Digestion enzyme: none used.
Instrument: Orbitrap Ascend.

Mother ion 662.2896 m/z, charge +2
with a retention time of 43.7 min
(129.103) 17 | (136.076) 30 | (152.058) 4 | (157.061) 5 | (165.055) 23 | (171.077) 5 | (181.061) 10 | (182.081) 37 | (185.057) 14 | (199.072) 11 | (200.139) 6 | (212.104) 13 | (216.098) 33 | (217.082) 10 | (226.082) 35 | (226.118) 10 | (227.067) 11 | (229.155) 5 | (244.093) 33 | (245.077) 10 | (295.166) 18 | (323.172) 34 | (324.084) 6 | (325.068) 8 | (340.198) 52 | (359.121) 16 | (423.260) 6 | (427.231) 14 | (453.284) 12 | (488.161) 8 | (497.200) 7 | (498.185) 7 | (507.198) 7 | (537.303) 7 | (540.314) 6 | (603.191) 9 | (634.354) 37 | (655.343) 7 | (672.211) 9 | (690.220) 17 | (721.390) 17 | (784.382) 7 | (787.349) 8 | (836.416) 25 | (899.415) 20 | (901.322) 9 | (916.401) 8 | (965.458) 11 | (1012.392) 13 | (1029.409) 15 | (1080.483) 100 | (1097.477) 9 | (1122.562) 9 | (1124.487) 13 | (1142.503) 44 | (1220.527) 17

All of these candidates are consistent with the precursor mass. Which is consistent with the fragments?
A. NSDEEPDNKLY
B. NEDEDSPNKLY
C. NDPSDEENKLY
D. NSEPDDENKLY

Option B. The counts of b and y ions that match are 7 for A, 17 for B, 7 for C and 7 for D.

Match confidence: 99%
Ions assigned: 1080.483 is y9, 340.198 is int PNK, 1142.503 is b10, 182.081 is y1, 634.354 is y5, 226.082 is b2-H2O, 216.098 is a2, 244.093 is b2, 136.076 is Imm-Y, 836.416 is y7, 295.166 is y2, 690.220 is b6, 721.390 is y6, 359.121 is b3, 1029.409 is b9, 427.231 is int SPNK, 1012.392 is b9-NH3, 212.104 is int PN, 1124.487 is b10-H2O, 453.284 is int PNKL, 965.458 is y8, 227.067 is b2-NH3, 245.077 is int ED, 217.082 is int ED-CO, 603.191 is b5, 901.322 is b8, 672.211 is b6-H2O, 488.161 is b4, 537.303 is y4, 423.260 is y3